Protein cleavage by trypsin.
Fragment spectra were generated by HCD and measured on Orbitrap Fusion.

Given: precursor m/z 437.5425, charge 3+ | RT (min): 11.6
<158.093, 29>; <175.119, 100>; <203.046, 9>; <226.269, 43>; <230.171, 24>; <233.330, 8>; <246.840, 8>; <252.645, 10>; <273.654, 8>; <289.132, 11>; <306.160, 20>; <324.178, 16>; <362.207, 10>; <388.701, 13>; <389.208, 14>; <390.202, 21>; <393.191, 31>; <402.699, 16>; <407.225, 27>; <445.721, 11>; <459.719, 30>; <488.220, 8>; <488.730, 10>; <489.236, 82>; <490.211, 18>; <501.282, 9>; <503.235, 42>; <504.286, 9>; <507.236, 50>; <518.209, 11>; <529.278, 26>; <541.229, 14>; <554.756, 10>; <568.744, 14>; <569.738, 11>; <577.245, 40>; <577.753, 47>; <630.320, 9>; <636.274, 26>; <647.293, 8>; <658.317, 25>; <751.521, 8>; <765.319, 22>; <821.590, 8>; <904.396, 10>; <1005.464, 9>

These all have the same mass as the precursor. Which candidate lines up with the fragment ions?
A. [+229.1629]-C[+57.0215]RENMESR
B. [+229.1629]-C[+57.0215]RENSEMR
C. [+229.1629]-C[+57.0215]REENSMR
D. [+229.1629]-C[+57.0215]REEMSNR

Choice C ([+229.1629]-C[+57.0215]REENSMR). b and y ion matches: 6 for A, 9 for B, 12 for C and 8 for D.

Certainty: 99%
Explained peaks:
y1-NH3: 158.093
y1: 175.119
intact tag: 230.171
b2 2+: 273.654
y2-NH3: 289.132
y2: 306.160
a1: 362.207
b1: 390.202
y3: 393.191
b4 2+: 402.699
b5 2+: 459.719
y4-NH3: 490.211
b6 2+: 503.235
y4: 507.236
b2-NH3: 529.278
y5: 636.274
b3-NH3: 658.317
y6: 765.319
y7-NH3: 904.396
b6: 1005.464